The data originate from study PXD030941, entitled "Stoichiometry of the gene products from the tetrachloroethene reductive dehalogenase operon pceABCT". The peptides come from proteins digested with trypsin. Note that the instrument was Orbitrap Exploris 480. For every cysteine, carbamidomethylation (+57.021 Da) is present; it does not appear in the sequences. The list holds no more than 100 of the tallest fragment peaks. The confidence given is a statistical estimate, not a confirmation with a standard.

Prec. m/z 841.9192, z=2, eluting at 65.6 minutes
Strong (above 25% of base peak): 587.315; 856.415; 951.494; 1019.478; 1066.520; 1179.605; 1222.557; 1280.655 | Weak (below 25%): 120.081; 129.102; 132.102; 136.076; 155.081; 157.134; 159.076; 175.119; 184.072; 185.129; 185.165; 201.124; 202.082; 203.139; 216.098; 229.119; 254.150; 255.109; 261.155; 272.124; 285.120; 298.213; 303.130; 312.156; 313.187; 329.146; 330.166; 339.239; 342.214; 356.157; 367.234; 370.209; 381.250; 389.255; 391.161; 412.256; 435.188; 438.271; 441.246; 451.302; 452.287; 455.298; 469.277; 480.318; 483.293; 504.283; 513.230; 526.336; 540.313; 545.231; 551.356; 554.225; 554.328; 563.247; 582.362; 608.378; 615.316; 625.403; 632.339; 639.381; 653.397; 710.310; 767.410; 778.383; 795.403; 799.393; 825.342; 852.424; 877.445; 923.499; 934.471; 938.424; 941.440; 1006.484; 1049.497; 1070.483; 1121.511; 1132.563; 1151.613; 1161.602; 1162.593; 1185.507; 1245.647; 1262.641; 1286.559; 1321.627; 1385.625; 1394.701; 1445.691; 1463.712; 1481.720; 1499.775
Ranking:
  ALIVTDEFM[+15.9949]ETIER | fairly confident, 90%
Formula: C73H119N17O26S; Theoretical neutral mass: 1681.8233 Da; Error: +0.3 ppm; Residues whose order the peaks leave open: A1-L2, F8-E13
Matched peaks: 175.119 y1, 941.440 y7, 1070.483 y8, 1185.507 y9, 1286.559 y10, 1385.625 y11, 185.129 b2, 298.213 b3, 877.445 y7-CH4SO, 1006.484 y8-CH4SO, 1121.511 y9-CH4SO, 1222.557 y10-CH4SO, 1321.627 y11-CH4SO, 480.318 b5-H2O, 157.134 a2, 120.081 imm(F)